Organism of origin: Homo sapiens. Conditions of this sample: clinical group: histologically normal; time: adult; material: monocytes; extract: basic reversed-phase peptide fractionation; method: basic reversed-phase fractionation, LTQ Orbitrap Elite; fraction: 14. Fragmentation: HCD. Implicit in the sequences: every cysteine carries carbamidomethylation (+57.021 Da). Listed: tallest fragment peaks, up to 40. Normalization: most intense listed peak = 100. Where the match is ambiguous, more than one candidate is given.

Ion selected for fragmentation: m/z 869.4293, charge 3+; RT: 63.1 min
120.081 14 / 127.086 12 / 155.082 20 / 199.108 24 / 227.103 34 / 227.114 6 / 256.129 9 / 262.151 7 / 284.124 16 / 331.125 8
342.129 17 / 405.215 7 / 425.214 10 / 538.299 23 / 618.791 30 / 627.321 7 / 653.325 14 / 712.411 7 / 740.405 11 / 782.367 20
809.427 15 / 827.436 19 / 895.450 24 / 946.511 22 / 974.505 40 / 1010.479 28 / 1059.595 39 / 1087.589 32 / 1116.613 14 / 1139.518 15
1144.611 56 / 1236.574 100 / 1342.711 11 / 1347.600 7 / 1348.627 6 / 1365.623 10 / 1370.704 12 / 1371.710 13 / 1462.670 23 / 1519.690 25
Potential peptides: {"SRPQTGLSFLGPEPEDLEDLYSR": "confident"}
Modified residues: none; Elemental formula: C114H176N30O40; Share of listed intensity explained: 97%; Source protein: 26S proteasome regulatory subunit 6B (PSMC4, P43686); Organism: Homo sapiens; Measured neutral mass: 2605.266 Da; Order not shown by the fragments: S1-G6, S22-R23
Assignments: 262.151 y2, 425.214 y3, 538.299 y4, 653.325 y5, 782.367 y6, 895.450 y7, 1010.479 y8, 1139.518 y9, 1236.574 y10, 618.791 y10++, 1365.623 y11, 1462.670 y12, 1519.690 y13, 627.321 b6, 740.405 b7, 827.436 b8, 974.505 b9, 1087.589 b10, 1144.611 b11, 1370.704 b13, 1347.600 y11-H2O, 227.114 b2-NH3, 809.427 b8-H2O, 405.215 b8-H2O++, 712.411 a7, 946.511 a9, 1059.595 a10, 1116.613 a11, 1342.711 a13, 127.086 int GP-CO, 155.082 int GP, 199.108 int PE-CO, 227.103 int PE, 284.124 int GPE, 342.129 int PED, 120.081 imm F, 1371.710 b13 M+1